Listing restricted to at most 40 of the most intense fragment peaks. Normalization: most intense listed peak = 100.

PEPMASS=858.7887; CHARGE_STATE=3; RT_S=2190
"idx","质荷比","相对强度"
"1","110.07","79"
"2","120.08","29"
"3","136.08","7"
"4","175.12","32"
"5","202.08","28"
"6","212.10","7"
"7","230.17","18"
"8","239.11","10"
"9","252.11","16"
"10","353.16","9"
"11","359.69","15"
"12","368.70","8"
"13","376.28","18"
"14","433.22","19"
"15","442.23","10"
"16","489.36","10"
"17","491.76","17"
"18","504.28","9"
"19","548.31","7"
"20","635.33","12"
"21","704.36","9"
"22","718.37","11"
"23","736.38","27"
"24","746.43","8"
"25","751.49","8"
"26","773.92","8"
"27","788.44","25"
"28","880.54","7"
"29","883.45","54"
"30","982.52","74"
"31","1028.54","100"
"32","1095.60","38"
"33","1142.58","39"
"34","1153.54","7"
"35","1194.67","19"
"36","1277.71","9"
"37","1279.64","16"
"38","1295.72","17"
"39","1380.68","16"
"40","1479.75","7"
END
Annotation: imm. H = 110.07, imm. F = 120.08, imm. Y = 136.08, y1 = 175.12, internal NP = 212.10, whole tag = 230.17, internal TH = 239.11, internal HN = 252.11, internal THN = 353.16, y4 = 504.28, b3 = 635.33, y6 = 704.36, b4-H2O = 718.37, b4 = 736.38, b11++ = 773.92, b5 = 883.45, b6 = 982.52, y9 = 1028.54, b7 = 1095.60, y10 = 1142.58, b8 = 1194.67, b9-H2O = 1277.71, y11 = 1279.64, b9 = 1295.72, y12 = 1380.68, y13 = 1479.75
Best candidate: [TMT6plex]-YNQTFVIVTHNPNLAEITDR (confidence 0.99)
Modified residues: a TMT 6/10/11-plex tag on the N-terminus | Elemental formula: C112[13C]4H181N30[15N]O35 | Monoisotopic mass: 2573.3441 Da | Cleavages seen: 12 of 19 | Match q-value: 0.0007 | Neutral mass: 2573.344 Da | Residues whose order the peaks leave open: Y1-Q3, P12-L14, A15-E16, I17-D19

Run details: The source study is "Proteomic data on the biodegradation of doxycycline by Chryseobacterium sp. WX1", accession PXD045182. Sample species: Chryseobacterium sp. P567. Recorded for this sample: strain: WX1; material: cells; time: 24 h; medium: doxycycline degradation medium. The sample was digested using trypsin. The peptide ions were fragmented by HCD; the mass spectrometer was Orbitrap Exploris 480.